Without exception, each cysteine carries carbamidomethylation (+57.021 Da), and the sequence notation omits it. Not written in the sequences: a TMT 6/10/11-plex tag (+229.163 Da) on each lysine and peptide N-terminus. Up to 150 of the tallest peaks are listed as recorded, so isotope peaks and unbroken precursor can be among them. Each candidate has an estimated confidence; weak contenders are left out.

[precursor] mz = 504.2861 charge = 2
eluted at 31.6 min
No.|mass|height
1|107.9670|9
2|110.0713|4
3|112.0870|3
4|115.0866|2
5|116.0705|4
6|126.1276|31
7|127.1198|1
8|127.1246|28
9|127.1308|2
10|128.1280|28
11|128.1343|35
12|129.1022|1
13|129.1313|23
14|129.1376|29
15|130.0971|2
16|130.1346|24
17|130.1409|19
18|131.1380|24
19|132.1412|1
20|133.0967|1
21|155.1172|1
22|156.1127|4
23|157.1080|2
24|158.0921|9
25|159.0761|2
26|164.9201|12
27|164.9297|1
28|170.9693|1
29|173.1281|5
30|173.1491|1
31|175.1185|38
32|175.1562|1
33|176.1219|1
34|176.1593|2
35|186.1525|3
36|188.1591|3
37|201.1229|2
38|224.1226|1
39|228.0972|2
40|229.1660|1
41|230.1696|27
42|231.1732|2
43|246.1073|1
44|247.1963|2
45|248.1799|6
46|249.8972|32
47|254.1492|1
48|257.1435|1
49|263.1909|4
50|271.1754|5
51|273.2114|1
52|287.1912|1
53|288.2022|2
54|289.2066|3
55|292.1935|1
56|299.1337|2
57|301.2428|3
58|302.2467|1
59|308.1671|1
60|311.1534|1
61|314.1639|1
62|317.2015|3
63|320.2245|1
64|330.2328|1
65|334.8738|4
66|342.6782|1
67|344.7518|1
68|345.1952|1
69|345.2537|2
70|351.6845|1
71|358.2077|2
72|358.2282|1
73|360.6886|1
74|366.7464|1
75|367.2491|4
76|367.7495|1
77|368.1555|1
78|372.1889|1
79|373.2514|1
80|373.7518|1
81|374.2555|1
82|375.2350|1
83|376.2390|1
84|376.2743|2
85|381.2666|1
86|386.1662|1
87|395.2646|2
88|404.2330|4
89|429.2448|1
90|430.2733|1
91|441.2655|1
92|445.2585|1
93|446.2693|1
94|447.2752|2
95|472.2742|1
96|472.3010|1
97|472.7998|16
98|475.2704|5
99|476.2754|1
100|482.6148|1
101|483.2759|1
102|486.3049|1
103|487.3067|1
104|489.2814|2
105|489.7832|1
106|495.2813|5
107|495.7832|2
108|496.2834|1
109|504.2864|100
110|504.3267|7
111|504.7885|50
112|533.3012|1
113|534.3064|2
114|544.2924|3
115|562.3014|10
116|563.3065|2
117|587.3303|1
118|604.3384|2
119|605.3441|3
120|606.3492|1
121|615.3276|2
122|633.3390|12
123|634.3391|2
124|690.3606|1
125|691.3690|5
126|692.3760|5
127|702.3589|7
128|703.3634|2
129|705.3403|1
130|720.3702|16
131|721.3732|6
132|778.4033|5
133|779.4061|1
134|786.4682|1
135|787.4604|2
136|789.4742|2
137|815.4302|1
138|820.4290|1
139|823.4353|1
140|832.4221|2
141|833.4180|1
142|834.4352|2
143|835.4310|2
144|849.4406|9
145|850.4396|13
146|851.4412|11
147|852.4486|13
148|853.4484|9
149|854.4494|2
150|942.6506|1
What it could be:
1. SSASASIR [0.99]
PTMs: only the fixed ones
Molecular formula: C38[13C]4H75N12[15N]O15
Share of listed intensity explained: 70%
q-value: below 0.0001
Species: Mus musculus
Measured neutral mass: 1006.558 Da
Order taken from the database: none
Fragment matches: imm R-NH3 at 112.09; tag reporter at 126.13; tag reporter at 127.12; tag reporter at 127.12; tag reporter at 127.13; tag reporter at 128.13; tag reporter at 128.13; tag reporter at 129.13; tag reporter at 129.14; tag reporter at 130.13; tag reporter at 130.14; tag reporter at 131.14; tag reporter 13C at 132.14; y1-H2O at 157.11; y1-NH3 at 158.09; y1 at 175.12; y1 13C at 176.12; SAS-H2O internal at 228.10; intact tag at 230.17; intact tag 13C at 231.17; SAS internal at 246.11; y2-NH3 at 271.18; y2 at 288.20; a1 at 289.21; b1 at 317.20; y3-NH3 at 358.21; y3 at 375.24; a2 at 376.24; b2 at 404.23; y4-NH3 at 429.24; y4 at 446.27; a3 at 447.28; b3 at 475.27; b3 13C at 476.28; precursor-H2O++ at 495.28; precursor-H2O++ 13C at 495.78; precursor-H2O++ 13C2 at 496.28; precursor++ at 504.29; precursor++ 13C at 504.79; y5 at 533.30; a4 at 534.31; b4-H2O at 544.29; b4 at 562.30; b4 13C at 563.31; y6 at 604.34; a5 at 605.34; a5 13C at 606.35; b5-H2O at 615.33; b5 at 633.34; b5 13C at 634.34; y7 at 691.37; a6 at 692.38; b6-H2O at 702.36; b6-H2O 13C at 703.36; b6 at 720.37; b6 13C at 721.37

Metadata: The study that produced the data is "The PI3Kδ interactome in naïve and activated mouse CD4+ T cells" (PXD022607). Taxon: Mus musculus. Sample conditions: material: CD4+ T cell blasts; extract: streptavidin affinity purification; mixed: p110δ-AviTag vs control pull-down, unstimulated vs TCR-stimulated. Enzymatic digestion was performed using trypsin. The fragmentation method was HCD, and the measurements were made on Q Exactive Plus.